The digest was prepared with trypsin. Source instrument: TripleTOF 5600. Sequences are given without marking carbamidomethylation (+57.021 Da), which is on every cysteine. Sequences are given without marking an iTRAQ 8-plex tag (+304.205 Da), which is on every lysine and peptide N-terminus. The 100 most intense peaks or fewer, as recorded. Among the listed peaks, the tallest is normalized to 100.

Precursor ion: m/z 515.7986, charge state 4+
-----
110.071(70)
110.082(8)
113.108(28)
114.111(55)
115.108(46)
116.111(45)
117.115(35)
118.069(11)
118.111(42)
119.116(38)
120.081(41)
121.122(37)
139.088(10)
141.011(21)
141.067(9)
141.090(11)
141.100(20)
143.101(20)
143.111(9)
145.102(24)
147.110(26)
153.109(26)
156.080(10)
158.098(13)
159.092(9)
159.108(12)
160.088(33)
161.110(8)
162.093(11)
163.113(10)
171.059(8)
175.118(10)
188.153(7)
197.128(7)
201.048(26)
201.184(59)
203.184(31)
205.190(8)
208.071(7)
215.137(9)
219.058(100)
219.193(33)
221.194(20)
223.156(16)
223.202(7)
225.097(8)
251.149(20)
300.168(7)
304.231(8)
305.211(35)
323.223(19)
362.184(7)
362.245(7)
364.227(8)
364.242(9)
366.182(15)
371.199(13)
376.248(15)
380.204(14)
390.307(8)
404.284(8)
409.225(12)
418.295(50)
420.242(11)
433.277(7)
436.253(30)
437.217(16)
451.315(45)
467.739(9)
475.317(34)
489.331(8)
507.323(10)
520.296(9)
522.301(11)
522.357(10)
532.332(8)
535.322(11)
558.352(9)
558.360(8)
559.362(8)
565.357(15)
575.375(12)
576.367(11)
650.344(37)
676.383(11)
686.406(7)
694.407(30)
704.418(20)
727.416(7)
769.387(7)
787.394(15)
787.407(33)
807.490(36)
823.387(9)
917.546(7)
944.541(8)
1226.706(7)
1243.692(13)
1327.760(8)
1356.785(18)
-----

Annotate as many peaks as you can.
Imm-H at 110.071, reporter ion at 114.111, b1 at 418.295, reporter ion at 115.108, y1 at 451.315, reporter ion at 116.111, reporter ion at 118.111, reporter ion at 119.116, reporter ion at 121.122, y4 at 807.490, reporter ion at 117.115, tag ion at 305.211, b2 at 475.317, y3 at 694.407, reporter ion at 113.108, b4 at 704.418, y9 at 1356.785, y2 at 565.357, y8 at 1243.692, b3 at 576.367, y3-H2O at 676.383, b3-H2O at 558.352, y5 at 944.541, a1 at 390.307, b4-H2O at 686.406

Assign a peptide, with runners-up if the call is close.
LGTQLADLHLENK [secure]

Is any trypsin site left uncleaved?
Count: 0.

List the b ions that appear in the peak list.
b1, b2, b3 and b4.